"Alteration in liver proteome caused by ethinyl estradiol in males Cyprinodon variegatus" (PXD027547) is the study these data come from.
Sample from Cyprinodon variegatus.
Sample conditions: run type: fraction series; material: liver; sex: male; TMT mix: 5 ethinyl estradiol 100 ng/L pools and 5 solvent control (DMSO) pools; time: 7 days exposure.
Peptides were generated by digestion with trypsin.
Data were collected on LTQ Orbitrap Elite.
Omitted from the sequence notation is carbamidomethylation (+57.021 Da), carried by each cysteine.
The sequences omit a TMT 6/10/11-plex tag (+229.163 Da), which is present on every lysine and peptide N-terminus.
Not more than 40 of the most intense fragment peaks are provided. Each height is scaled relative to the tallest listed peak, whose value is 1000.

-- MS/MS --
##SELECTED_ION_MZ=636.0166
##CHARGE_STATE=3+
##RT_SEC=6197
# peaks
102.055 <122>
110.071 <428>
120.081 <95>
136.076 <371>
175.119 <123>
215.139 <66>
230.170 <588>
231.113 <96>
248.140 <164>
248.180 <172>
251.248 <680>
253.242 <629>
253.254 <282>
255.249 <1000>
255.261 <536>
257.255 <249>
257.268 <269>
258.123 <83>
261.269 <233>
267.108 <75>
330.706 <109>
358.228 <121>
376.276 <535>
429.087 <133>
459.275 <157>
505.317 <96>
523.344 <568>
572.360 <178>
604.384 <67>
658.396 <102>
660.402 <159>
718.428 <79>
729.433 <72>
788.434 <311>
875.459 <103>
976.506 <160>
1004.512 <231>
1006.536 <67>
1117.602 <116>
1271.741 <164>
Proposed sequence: QTLTDSELEHFK (99%)
PTMs: only the fixed ones | Elemental formula: C79[13C]8H138N18[15N]2O27 | Calculated mass: 1905.0249 Da | Error: +1.6 ppm | Explained intensity: 39% | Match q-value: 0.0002 | Protein: Saxitoxin and tetrodotoxin-binding protein 2-like (A0A3Q2C8W8) | Residues: 168-179 | Protein's organism: Cyprinodon variegatus | Order not fixed by the main ion series: T4-D5
Ion assignments:
y(1) +K	376.276
y(2) +F	523.344
y(3) +H	660.402
y(3)(2+)	330.706
b(1) +Q	358.228
b(2) +T	459.275
b(3) +L	572.360
b(5) +TD	788.434
b(6) +S	875.459
b(7) +E	1004.512
b(8) +L	1117.602
imm(E)	102.055
imm(H)	110.071
imm(F)	120.081
tag ion	230.170